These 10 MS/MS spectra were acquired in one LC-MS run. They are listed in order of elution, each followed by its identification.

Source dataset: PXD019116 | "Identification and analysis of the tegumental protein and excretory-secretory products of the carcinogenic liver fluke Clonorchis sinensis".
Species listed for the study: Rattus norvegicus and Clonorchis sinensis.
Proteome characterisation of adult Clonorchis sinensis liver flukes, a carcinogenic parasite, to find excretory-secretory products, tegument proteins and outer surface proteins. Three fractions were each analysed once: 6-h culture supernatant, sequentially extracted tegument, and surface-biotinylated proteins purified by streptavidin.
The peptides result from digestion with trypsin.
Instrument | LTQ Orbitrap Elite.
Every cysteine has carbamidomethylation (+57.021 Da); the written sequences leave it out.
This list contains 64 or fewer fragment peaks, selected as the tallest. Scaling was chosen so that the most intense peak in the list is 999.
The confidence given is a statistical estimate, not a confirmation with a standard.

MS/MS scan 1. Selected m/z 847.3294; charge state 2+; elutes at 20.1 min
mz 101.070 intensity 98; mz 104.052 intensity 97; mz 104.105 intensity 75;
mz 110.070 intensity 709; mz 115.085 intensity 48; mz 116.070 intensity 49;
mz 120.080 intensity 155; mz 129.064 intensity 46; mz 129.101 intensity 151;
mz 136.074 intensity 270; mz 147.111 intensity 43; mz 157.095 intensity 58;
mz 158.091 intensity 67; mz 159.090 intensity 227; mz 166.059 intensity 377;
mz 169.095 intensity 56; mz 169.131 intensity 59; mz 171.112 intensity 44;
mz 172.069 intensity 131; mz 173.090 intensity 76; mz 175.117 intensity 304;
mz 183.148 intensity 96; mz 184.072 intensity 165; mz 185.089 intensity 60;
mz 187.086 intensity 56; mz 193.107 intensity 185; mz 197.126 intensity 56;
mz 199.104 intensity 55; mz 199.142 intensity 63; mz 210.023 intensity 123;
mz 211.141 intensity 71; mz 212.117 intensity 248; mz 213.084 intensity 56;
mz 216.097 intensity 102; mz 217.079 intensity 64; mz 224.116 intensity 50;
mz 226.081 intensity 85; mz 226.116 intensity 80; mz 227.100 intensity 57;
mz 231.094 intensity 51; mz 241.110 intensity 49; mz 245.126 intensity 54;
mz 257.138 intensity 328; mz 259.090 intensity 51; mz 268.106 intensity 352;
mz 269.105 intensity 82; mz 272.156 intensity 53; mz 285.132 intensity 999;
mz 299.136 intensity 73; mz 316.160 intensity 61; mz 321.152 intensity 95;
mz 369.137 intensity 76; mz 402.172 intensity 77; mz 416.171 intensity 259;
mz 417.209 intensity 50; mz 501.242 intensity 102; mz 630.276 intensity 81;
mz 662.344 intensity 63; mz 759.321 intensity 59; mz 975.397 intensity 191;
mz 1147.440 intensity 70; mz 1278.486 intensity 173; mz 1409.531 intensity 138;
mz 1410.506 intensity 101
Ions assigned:
| m/z | ion |
|---|---|
| 175.117 | y1 |
| 501.242 | y3 |
| 630.276 | y4 |
| 759.321 | y5 |
| 975.397 | y7 |
| 1147.440 | y9 |
| 1278.486 | y10 |
| 1409.531 | y11 |
| 285.132 | b2 |
| 416.171 | b3 |
| 158.091 | y1-NH3 |
| 321.152 | y2-NH3 |
| 257.138 | a2 |
| 217.079 | int. SE |
| 231.094 | int. EE-CO |
| 241.110 | int. HM-CO |
| 259.090 | int. EE |
| 269.105 | int. HM |
| 104.052 | imm M |
| 110.070 | imm H |
| 120.080 | imm F |
| 136.074 | imm Y |
Suggested sequence: FHMMGDSEEEYYR
Reliability: 99%
Theoretical neutral mass: 1692.6548 Da

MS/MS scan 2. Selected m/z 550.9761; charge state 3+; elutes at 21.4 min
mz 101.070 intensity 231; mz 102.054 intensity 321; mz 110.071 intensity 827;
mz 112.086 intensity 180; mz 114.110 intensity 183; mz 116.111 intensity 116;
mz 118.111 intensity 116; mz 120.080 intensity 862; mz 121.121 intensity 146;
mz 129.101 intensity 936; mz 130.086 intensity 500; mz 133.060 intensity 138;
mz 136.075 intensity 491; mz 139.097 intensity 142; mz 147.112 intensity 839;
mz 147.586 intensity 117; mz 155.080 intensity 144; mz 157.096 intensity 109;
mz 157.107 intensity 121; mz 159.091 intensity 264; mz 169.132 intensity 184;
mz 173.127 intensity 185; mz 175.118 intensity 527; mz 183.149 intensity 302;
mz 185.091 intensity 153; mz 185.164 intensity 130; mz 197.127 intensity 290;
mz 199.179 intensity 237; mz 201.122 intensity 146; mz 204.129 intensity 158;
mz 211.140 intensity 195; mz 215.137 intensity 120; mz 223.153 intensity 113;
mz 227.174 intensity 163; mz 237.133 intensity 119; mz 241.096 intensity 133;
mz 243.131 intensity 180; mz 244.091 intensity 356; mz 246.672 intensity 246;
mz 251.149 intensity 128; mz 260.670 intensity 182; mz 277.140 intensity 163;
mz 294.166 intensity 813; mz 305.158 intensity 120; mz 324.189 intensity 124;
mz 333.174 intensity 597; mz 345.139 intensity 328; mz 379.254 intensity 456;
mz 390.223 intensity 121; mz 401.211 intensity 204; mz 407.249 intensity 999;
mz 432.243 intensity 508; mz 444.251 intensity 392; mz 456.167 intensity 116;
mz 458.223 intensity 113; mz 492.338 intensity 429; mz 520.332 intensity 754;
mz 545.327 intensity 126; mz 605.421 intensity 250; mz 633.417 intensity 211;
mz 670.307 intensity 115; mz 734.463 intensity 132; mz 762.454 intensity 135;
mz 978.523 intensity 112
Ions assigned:
| m/z | ion |
|---|---|
| 147.112 | y1 |
| 333.174 | y3 |
| 432.243 | y4 |
| 545.327 | y5 |
| 294.166 | b2 |
| 147.586 | b2^2+ |
| 407.249 | b3 |
| 204.129 | b3^2+ |
| 520.332 | b4 |
| 260.670 | b4^2+ |
| 633.417 | b5 |
| 762.454 | b6 |
| 129.101 | y1-H2O |
| 130.086 | y1-NH3 |
| 277.140 | b2-NH3 |
| 390.223 | b3-NH3 |
| 379.254 | a3 |
| 492.338 | a4 |
| 605.421 | a5 |
| 734.463 | a6 |
| 157.096 | int. VG |
| 199.179 | int. IL-CO |
| 215.137 | int. LE-CO |
| 223.153 | int. HI-CO |
| 227.174 | int. IL |
| 243.131 | int. LE |
| 244.091 | int. DQ |
| 251.149 | int. HI |
| 345.139 | int. TDQ |
| 458.223 | int. TDQL |
| 101.070 | imm Q |
| 102.054 | imm E |
| 110.071 | imm H |
| 112.086 | imm R-NH3 |
Suggested sequence: RHILLETDQLVGEK
Reliability: 99%
Theoretical neutral mass: 1649.9101 Da

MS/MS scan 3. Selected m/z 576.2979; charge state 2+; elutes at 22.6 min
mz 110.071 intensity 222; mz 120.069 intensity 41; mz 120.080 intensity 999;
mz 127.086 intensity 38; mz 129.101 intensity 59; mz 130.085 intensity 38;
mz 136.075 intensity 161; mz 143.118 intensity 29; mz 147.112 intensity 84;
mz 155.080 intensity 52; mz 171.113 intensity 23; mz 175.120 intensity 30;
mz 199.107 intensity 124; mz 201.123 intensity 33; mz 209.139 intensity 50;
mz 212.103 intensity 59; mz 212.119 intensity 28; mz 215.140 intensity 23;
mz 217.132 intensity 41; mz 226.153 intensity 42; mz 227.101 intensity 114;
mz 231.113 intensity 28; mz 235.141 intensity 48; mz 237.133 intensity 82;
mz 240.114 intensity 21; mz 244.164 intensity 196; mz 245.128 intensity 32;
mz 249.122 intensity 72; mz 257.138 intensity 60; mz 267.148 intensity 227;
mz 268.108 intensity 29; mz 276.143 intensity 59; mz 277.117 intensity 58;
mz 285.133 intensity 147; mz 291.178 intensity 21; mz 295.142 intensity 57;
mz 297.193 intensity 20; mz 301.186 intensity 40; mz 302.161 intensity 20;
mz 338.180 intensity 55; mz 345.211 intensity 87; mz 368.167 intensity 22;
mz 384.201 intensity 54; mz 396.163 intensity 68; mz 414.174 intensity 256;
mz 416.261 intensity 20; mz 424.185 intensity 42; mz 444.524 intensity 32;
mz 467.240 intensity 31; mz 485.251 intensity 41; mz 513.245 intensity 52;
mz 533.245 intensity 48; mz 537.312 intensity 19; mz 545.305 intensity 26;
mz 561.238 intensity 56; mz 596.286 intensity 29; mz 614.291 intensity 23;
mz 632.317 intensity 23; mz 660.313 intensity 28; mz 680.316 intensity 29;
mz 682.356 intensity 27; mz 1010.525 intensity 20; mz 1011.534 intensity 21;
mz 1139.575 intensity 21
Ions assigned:
| m/z | ion |
|---|---|
| 147.112 | y1 |
| 244.164 | y2 |
| 345.211 | y3 |
| 295.142 | b2 |
| 424.185 | b3 |
| 129.101 | y1-H2O |
| 130.085 | y1-NH3 |
| 226.153 | y2-H2O |
| 267.148 | a2 |
| 171.113 | int. TP-CO |
| 199.107 | int. TP |
| 201.123 | int. VT |
| 209.139 | int. HV-CO |
| 237.133 | int. HV |
| 249.122 | int. FE-CO |
| 257.138 | int. FH-CO |
| 277.117 | int. FE |
| 285.133 | int. FH |
| 338.180 | int. HVT |
| 384.201 | int. FHV |
| 396.163 | int. EFH-H2O |
| 414.174 | int. EFH |
| 485.251 | int. FHVT |
| 513.245 | int. EFHV |
| 561.238 | int. FEFH |
| 110.071 | imm H |
| 120.080 | imm F |
Suggested sequence: FFEFHVTPK
Reliability: 98%
Theoretical neutral mass: 1150.5811 Da

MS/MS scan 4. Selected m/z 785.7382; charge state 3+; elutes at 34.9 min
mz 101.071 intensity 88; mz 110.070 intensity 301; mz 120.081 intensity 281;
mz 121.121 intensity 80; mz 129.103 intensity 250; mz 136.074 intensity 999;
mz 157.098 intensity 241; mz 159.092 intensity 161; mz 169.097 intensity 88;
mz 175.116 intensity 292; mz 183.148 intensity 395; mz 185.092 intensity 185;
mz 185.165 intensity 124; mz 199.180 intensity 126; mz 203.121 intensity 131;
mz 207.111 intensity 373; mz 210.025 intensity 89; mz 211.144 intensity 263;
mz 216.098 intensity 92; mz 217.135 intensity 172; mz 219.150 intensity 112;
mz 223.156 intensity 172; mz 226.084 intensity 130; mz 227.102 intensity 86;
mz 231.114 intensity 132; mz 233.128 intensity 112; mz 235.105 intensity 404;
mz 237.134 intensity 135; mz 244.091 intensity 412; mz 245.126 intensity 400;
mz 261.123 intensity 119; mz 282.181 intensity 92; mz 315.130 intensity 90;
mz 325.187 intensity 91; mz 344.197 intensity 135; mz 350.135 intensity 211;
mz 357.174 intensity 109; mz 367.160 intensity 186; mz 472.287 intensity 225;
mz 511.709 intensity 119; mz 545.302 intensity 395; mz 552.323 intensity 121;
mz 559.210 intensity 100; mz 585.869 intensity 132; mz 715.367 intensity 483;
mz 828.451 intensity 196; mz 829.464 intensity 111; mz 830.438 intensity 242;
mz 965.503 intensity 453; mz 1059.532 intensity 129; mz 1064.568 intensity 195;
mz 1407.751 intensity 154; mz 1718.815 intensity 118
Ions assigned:
| m/z | ion |
|---|---|
| 175.116 | y1 |
| 472.287 | y4 |
| 715.367 | y7 |
| 828.451 | y8 |
| 965.503 | y9 |
| 1064.568 | y10 |
| 1407.751 | y13 |
| 235.105 | b2 |
| 350.135 | b3 |
| 207.111 | a2 |
| 244.091 | int. DQ |
| 245.126 | int. PF |
| 357.174 | int. DQL |
| 101.071 | imm Q |
| 110.070 | imm H |
| 120.081 | imm F |
| 136.074 | imm Y |
Suggested sequence: YADQLVNGSPFVVHIGGEPSLR
Reliability: 90%
Theoretical neutral mass: 2354.2019 Da

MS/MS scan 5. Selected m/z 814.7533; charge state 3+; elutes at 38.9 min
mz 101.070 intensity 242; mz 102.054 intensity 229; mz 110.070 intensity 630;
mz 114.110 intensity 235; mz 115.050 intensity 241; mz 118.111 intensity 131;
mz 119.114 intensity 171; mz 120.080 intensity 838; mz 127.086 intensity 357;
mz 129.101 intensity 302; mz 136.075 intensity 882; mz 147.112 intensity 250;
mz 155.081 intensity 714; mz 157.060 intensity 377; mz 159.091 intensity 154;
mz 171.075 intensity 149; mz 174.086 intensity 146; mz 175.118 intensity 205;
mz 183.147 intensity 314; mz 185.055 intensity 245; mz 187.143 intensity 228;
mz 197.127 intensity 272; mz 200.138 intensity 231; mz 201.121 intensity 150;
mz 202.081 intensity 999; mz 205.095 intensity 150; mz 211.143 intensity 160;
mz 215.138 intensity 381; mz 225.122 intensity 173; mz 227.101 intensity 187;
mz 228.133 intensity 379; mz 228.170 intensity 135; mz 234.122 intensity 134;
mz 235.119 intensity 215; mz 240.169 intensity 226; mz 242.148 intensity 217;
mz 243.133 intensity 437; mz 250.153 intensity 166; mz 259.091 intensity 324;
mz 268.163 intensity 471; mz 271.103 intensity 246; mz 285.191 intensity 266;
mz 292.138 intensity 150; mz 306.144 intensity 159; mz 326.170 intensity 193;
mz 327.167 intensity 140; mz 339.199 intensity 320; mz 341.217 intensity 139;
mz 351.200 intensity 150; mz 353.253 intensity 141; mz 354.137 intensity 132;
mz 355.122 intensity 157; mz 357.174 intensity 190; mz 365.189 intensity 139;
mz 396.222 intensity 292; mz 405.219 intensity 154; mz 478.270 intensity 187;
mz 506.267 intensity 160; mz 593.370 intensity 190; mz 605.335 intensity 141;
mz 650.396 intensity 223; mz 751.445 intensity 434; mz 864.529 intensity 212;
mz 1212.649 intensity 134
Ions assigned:
| m/z | ion |
|---|---|
| 147.112 | y1 |
| 593.370 | y5 |
| 650.396 | y6 |
| 751.445 | y7 |
| 864.529 | y8 |
| 202.081 | b2 |
| 129.101 | y1-H2O |
| 228.170 | y2-H2O |
| 185.055 | b2-NH3 |
| 271.103 | b3-H2O |
| 174.086 | a2 |
| 292.138 | int. GPH |
| 341.217 | int. LNL |
| 357.174 | int. ELN |
| 102.054 | imm E |
| 110.070 | imm H |
| 120.080 | imm F |
Suggested sequence: SNSTLEELNLESNFITGPHLVK
Reliability: 90%
Theoretical neutral mass: 2441.2438 Da

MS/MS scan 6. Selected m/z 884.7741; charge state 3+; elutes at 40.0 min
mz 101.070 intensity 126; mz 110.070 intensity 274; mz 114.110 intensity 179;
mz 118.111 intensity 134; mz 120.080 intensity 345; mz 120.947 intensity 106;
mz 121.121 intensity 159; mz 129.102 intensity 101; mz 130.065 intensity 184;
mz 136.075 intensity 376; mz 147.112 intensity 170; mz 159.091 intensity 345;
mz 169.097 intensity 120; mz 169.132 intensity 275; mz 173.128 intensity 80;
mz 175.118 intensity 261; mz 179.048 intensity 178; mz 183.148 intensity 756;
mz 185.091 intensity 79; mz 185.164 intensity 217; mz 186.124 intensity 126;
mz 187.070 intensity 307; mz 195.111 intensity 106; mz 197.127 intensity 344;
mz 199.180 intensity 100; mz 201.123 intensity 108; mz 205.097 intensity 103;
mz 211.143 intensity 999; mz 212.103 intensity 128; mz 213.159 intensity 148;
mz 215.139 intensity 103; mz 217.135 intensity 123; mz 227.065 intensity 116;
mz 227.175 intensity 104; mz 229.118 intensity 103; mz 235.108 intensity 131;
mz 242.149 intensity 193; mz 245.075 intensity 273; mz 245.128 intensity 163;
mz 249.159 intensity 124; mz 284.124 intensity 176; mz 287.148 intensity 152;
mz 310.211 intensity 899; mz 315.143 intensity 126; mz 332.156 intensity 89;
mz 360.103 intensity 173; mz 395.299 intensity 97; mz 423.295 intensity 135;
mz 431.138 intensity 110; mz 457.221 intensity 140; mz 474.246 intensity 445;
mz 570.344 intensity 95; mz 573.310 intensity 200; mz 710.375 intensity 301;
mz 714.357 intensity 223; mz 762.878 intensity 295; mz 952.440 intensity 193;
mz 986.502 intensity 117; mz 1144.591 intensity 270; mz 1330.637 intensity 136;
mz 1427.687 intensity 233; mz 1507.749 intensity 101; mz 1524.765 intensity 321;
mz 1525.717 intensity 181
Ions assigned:
| m/z | ion |
|---|---|
| 175.118 | y1 |
| 474.246 | y4 |
| 573.310 | y5 |
| 710.375 | y6 |
| 986.502 | y8 |
| 1144.591 | y10 |
| 1330.637 | y12 |
| 1427.687 | y13 |
| 714.357 | y13^2+ |
| 1524.765 | y14 |
| 762.878 | y14^2+ |
| 187.070 | b2 |
| 431.138 | b4 |
| 457.221 | y4-NH3 |
| 229.118 | y4-NH3^2+ |
| 1507.749 | y14-NH3 |
| 284.124 | int. PAD |
| 310.211 | int. PIV |
| 360.103 | int. DED |
| 423.295 | int. PIVI |
| 101.070 | imm Q |
| 110.070 | imm H |
| 120.080 | imm F |
| 136.075 | imm Y |
Suggested sequence: ADEDFPIVIQPPADGTLYHVPAMR
Reliability: 90%
Theoretical neutral mass: 2651.3054 Da

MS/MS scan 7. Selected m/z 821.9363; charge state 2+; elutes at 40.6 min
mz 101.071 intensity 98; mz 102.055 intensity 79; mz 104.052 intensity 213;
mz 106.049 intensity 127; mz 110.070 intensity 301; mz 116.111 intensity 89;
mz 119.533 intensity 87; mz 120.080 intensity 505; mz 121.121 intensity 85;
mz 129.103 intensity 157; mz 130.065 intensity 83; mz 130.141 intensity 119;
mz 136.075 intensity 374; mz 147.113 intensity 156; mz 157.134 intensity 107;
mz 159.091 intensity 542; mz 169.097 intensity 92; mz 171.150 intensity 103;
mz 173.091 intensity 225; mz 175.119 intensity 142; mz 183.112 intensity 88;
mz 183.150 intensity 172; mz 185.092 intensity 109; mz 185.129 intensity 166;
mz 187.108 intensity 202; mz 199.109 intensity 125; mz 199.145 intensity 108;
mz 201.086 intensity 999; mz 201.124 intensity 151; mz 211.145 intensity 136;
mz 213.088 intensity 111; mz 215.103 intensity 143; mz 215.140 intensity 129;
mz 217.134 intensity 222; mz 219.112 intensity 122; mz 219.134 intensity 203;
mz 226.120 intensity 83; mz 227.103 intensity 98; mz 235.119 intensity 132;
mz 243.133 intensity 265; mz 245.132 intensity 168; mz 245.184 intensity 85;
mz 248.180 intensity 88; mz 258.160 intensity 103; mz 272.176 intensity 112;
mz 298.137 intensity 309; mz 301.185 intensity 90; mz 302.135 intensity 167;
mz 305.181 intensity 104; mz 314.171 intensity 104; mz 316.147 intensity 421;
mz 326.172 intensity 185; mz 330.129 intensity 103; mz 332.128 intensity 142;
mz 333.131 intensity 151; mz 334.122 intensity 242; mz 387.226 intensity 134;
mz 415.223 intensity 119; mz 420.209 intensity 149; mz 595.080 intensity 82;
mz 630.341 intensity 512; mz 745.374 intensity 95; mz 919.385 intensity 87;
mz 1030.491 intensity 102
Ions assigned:
| m/z | ion |
|---|---|
| 147.113 | y1 |
| 305.181 | y3 |
| 420.209 | y4 |
| 630.341 | y6 |
| 745.374 | y7 |
| 201.124 | b2 |
| 316.147 | b3 |
| 415.223 | b4 |
| 129.103 | y1-H2O |
| 183.112 | b2-H2O |
| 298.137 | b3-H2O |
| 387.226 | a4 |
| 302.135 | int. SDV |
| 314.171 | int. DVV |
| 326.172 | int. DPL |
| 159.091 | imm W |
Suggested sequence: LSDVVVWVDPLDGTK
Reliability: 99%
Theoretical neutral mass: 1641.8614 Da

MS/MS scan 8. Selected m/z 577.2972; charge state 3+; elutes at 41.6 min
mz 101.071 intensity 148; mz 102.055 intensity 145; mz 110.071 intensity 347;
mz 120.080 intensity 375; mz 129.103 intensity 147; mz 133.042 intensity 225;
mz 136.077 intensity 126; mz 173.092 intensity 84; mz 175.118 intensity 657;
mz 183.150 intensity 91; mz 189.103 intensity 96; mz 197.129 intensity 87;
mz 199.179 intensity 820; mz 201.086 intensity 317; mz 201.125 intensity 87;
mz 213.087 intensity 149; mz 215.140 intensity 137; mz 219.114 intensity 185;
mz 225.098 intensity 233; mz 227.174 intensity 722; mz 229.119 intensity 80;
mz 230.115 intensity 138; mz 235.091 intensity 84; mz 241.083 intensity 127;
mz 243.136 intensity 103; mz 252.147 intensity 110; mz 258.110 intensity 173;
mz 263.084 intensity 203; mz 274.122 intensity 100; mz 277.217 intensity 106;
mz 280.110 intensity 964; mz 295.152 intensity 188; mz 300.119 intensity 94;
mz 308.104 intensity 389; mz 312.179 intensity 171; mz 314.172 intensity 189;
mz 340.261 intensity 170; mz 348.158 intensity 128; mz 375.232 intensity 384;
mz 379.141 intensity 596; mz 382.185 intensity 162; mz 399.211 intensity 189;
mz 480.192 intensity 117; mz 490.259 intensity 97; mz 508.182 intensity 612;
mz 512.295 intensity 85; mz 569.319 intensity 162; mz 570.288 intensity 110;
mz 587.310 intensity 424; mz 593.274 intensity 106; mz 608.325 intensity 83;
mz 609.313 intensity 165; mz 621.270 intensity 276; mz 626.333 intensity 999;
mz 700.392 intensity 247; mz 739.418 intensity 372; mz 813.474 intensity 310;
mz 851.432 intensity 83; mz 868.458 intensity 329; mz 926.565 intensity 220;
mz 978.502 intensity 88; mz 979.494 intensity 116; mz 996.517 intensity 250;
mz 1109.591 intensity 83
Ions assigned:
| m/z | ion |
|---|---|
| 175.118 | y1 |
| 312.179 | y2 |
| 399.211 | y3 |
| 512.295 | y4 |
| 569.319 | y5 |
| 626.333 | y6 |
| 739.418 | y7 |
| 868.458 | y8 |
| 996.517 | y9 |
| 1109.591 | y10 |
| 308.104 | b2 |
| 379.141 | b3 |
| 508.182 | b4 |
| 621.270 | b5 |
| 295.152 | y2-NH3 |
| 382.185 | y3-NH3 |
| 608.325 | y6-H2O |
| 609.313 | y6-NH3 |
| 851.432 | y8-NH3 |
| 978.502 | y9-H2O |
| 979.494 | y9-NH3 |
| 133.042 | a1 |
| 280.110 | a2 |
| 480.192 | a4 |
| 593.274 | a5 |
| 173.092 | int. AE-CO |
| 199.179 | int. II-CO |
| 201.086 | int. AE |
| 219.114 | int. FA |
| 225.098 | int. SH |
| 227.174 | int. II |
| 230.115 | int. QE-CO |
| 258.110 | int. QE |
| 314.172 | int. AEI |
| 101.071 | imm Q |
| 102.055 | imm E |
| 110.071 | imm H |
| 120.080 | imm F |
Suggested sequence: CFAEIIQELGGISHR
Reliability: 90%
Theoretical neutral mass: 1728.8617 Da

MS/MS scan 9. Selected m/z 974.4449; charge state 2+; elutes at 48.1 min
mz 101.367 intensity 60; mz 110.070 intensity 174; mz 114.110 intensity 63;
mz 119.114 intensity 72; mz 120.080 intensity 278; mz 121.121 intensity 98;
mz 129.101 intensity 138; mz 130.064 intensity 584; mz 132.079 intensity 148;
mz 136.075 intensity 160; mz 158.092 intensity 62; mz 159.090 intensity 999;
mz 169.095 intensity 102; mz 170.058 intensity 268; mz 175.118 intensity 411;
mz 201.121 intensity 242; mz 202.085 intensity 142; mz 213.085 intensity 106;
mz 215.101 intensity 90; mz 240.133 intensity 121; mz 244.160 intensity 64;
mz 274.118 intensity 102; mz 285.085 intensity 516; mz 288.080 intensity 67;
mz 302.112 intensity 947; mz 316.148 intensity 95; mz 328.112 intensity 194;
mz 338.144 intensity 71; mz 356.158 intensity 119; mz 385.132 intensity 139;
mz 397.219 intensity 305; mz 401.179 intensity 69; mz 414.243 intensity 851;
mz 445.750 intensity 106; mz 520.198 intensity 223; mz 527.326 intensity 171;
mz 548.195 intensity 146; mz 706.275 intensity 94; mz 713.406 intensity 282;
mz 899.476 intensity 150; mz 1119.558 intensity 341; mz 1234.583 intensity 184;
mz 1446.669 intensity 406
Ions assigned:
| m/z | ion |
|---|---|
| 175.118 | y1 |
| 414.243 | y4 |
| 527.326 | y5 |
| 713.406 | y6 |
| 899.476 | y7 |
| 1119.558 | y9 |
| 1234.583 | y10 |
| 1446.669 | y12 |
| 302.112 | b2 |
| 401.179 | b3 |
| 158.092 | y1-NH3 |
| 397.219 | y4-NH3 |
| 274.118 | a2 |
| 169.095 | int. PA |
| 201.121 | int. VT |
| 213.085 | int. PD |
| 215.101 | int. DV |
| 240.133 | int. PAA |
| 288.080 | int. DDG |
| 316.148 | int. DVT |
| 328.112 | int. PDD |
| 385.132 | int. PDDG |
| 548.195 | int. PDDGY |
| 136.075 | imm Y |
| 159.090 | imm W |
Suggested sequence: WDVTPDDGYWWIPAAR
Reliability: 90%
Theoretical neutral mass: 1946.8951 Da

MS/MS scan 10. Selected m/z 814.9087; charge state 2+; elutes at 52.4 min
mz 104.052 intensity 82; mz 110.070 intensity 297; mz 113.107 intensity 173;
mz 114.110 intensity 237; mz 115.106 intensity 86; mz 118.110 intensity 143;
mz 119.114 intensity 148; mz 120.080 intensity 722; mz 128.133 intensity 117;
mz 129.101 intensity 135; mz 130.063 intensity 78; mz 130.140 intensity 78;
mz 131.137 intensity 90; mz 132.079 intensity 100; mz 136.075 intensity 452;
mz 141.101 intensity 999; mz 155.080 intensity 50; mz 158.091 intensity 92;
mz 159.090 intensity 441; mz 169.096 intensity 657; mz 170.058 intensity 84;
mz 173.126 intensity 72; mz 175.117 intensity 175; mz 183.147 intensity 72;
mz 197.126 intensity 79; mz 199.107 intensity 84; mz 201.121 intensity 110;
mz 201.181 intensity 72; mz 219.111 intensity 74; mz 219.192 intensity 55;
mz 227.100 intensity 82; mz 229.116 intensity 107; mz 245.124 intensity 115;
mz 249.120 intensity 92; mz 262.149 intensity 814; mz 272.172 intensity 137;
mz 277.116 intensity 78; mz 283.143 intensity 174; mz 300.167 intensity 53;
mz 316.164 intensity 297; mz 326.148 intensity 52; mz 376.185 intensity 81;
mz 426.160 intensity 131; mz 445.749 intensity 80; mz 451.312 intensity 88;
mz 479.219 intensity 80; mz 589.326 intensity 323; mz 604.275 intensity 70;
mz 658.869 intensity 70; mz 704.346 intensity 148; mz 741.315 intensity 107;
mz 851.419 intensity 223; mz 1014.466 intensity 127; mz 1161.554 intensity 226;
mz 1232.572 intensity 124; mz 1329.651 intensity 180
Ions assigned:
| m/z | ion |
|---|---|
| 175.117 | y1 |
| 262.149 | y2 |
| 589.326 | y5 |
| 704.346 | y6 |
| 851.419 | y7 |
| 1014.466 | y8 |
| 1161.554 | y9 |
| 1232.572 | y10 |
| 1329.651 | y11 |
| 300.167 | b2 |
| 158.091 | y1-NH3 |
| 245.124 | y2-NH3 |
| 272.172 | a2 |
| 141.101 | int. PA-CO |
| 169.096 | int. PA |
| 201.121 | int. DI-CO |
| 219.111 | int. AF |
| 229.116 | int. DI |
| 316.164 | int. PAF |
| 376.185 | int. FDI |
| 426.160 | int. YFD |
| 741.315 | int. PAFYFD |
| 120.080 | imm F |
| 136.075 | imm Y |
| 159.090 | imm W |
Suggested sequence: IWPAFYFDIVDSR
Reliability: 99%
Theoretical neutral mass: 1627.8035 Da